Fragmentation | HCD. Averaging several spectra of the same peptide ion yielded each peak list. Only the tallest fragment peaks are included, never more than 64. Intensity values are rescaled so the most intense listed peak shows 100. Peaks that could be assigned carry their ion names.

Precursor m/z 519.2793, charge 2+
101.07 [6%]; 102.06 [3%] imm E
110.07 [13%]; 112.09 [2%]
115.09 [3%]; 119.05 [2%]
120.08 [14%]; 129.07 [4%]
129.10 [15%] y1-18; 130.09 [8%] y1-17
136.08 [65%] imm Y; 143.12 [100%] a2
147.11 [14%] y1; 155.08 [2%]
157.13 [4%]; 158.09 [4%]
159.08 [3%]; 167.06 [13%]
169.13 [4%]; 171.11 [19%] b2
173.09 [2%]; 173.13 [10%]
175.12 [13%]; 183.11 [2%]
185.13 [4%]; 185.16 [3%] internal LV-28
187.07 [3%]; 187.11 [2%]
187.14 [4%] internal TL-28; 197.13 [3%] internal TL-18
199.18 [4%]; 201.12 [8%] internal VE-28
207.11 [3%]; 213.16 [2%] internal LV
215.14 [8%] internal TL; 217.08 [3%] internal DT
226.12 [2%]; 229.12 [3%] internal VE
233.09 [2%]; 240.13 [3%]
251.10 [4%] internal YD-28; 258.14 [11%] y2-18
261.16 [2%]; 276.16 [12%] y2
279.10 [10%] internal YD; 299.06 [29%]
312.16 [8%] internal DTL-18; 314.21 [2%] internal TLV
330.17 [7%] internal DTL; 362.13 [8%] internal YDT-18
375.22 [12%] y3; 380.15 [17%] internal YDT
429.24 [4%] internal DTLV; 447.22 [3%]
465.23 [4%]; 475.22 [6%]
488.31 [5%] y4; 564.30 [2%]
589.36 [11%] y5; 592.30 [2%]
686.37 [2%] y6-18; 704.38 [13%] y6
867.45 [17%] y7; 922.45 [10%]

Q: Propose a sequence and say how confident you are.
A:
1) GIYDTLVEK (confidence 0.99)

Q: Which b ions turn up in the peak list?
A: b2.

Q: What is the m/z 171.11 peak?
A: The peak at m/z 171.11 belongs to b2, i.e. the first 2 residues (GI), charge 1+.

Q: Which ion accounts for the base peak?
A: That peak, m/z 143.12, is a2: the first 2 residues (GI), charge 1+, minus CO.